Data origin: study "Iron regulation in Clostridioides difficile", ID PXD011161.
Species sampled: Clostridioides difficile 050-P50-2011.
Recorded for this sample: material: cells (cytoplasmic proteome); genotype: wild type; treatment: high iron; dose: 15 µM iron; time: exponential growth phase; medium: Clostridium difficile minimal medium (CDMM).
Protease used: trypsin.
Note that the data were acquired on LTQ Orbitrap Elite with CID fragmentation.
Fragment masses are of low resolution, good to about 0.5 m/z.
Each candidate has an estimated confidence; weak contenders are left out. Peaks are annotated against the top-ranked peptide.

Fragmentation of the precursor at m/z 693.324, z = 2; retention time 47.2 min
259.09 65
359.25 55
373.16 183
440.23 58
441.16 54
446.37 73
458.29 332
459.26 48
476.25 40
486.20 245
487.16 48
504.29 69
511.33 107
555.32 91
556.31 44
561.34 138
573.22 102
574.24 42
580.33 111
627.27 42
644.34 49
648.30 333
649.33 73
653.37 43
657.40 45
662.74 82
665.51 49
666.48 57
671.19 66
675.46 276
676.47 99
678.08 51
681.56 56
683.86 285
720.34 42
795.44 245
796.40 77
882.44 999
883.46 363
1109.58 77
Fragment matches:
mz,ion
359.25,y3
446.37,y4
561.34,y5
648.30,y6
795.44,y7
882.44,y8
1109.58,y10
555.32,y10(2+)
504.29,b4
259.09,b2-H2O
373.16,b3-H2O
486.20,b4-H2O
573.22,b5-H2O
720.34,b6-H2O
476.25,a4
649.33,y6 isotope
796.40,y7 isotope
883.46,y8 isotope
First choice: EM[Oxidation]NISFSDSAIR (prob. 99%)
PTMs: oxidation on M2
Bonds covered: 7 of 11
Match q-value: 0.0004
Precursor neutral mass: 1384.633 Da
Residues the ladder does not order: E1-M2, N3-I4, A10-R12